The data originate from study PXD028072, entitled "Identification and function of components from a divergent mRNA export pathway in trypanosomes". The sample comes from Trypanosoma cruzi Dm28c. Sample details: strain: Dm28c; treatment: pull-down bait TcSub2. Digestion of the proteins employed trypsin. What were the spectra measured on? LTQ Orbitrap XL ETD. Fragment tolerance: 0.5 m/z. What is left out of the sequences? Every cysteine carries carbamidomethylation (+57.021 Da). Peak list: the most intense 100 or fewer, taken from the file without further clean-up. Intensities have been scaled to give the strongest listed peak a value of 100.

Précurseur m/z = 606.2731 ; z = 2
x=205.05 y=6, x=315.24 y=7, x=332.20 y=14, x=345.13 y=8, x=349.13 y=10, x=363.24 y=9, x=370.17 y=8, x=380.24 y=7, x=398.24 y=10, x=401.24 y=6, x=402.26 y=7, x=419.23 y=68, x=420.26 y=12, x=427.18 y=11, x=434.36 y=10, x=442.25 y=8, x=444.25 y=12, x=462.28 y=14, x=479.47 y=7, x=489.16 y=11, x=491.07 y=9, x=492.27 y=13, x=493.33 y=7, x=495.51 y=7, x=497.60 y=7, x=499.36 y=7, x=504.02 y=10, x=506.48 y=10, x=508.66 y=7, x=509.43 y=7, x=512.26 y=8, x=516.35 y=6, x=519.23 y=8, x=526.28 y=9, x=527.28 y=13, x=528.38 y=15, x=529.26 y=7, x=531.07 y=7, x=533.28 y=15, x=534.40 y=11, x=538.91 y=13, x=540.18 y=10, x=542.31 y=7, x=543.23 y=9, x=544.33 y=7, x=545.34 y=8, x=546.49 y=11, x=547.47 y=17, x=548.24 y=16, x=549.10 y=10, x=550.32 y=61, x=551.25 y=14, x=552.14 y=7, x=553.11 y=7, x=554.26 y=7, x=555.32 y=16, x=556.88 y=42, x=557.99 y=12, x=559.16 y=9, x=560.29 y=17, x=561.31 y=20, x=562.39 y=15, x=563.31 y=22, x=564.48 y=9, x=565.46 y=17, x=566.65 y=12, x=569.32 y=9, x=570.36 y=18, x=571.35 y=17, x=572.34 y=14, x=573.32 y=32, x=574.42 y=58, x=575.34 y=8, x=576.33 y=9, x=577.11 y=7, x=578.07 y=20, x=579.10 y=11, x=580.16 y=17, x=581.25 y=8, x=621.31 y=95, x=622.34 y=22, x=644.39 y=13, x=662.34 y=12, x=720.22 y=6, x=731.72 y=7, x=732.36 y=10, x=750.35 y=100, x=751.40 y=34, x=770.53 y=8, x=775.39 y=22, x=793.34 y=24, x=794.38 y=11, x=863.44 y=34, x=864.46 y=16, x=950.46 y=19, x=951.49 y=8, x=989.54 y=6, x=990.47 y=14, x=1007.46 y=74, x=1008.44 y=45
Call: GM[Oxidation]GSLEAMSQGK
Probability: 0.99
Chemical formula: C47H82N14O19S2; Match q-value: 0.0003
Matched peaks:
750.35 → y7
621.31 → y6
1007.46 → y10
419.23 → y4
550.32 → y5
863.44 → y8
751.40 → y7 isotope
573.32 → b6-H2O
793.34 → b8
775.39 → b8-H2O
622.34 → y6 isotope
950.46 → y9
864.46 → y8 isotope
533.28 → y5-NH3
990.47 → y10-NH3 or b10-H2O
551.25 → y5 isotope
332.20 → y3
462.28 → b5
420.26 → y4 isotope
444.25 → b5-H2O
662.34 → b7
794.38 → b8 isotope
349.13 → b4
732.36 → y7-H2O
951.49 → y9 isotope
315.24 → y3-NH3
402.26 → y4-NH3
401.24 → y4-H2O
989.54 → y10-H2O
205.05 → b2